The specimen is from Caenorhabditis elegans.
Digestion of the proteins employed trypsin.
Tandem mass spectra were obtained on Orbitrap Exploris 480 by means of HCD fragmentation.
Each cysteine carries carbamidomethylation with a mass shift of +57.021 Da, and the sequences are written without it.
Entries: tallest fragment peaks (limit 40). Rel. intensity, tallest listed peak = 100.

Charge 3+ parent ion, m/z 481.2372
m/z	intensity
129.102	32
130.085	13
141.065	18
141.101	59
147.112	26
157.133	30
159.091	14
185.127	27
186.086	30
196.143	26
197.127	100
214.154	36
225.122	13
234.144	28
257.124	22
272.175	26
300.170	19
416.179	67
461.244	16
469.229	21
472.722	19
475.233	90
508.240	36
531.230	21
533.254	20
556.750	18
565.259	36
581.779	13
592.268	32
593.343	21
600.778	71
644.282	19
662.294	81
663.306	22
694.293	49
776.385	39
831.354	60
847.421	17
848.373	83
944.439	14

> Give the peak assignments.
147.112 → y1
234.144 → y2
531.230 → y4
694.293 → y5
831.354 → y6
416.179 → y6^2+
944.439 → y7
472.722 → y7^2+
508.240 → y8^2+
565.259 → y9^2+
600.778 → y10^2+
129.102 → y1-18
130.085 → y1-17
556.750 → y9-17^2+
592.268 → y10-17^2+
225.122 → b2-17
593.343 → b6-18
214.154 → a2
475.233 → parent-18^3+
157.133 → LA-28 internal
185.127 → LA internal
186.086 → AN internal
257.124 → ANA internal

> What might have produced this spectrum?
QLANALHYCHSK
Conf.: 99%